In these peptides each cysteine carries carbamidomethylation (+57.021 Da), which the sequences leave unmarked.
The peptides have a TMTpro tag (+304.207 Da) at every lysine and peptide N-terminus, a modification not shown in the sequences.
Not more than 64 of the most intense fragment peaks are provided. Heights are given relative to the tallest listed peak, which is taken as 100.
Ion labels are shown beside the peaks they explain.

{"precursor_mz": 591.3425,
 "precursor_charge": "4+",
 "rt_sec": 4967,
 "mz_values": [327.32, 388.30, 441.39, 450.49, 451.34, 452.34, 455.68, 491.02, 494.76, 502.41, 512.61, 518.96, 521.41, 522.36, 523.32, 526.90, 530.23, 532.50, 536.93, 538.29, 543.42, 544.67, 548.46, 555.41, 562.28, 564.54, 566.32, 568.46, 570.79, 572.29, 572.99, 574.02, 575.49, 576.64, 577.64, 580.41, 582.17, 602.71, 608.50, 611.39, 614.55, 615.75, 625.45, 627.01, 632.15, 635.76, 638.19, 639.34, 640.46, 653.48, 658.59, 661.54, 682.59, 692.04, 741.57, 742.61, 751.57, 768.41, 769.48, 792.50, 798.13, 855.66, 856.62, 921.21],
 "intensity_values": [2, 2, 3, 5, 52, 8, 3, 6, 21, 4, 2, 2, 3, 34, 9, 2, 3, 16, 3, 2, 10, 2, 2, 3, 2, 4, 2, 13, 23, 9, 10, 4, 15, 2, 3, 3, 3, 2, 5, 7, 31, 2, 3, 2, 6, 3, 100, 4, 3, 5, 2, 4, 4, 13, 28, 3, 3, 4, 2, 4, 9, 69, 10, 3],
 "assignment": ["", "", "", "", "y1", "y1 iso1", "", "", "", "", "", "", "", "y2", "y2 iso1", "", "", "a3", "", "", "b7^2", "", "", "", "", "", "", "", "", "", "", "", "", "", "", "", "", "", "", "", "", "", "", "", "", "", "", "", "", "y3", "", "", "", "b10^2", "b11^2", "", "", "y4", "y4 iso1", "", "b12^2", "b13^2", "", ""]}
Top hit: GPTHLFQPSLVLDMAK (very high, 99%)
Mods: only the fixed ones; Error: +1.4 ppm; Intensity explained: 41%; Cleavages seen: 7 of 15; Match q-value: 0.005; Protein: Retinol-binding protein 3 (RBP3, P10745); Residues: 18-33; Taxon: Homo sapiens

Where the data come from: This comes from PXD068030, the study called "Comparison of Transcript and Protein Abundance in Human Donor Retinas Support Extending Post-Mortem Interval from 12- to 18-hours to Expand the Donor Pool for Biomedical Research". The sample is from Homo sapiens. The sample: material: retina (macular punch inferior to fovea); mixed in multiplex: post-mortem interval 12 h and 18 h, 7 donors; fraction: high pH fraction 34% acetonitrile. Peptides were produced with trypsin as the protease. MS/MS on Orbitrap Eclipse, fragmentation by CID. Fragment masses are of low resolution, good to about 0.5 m/z.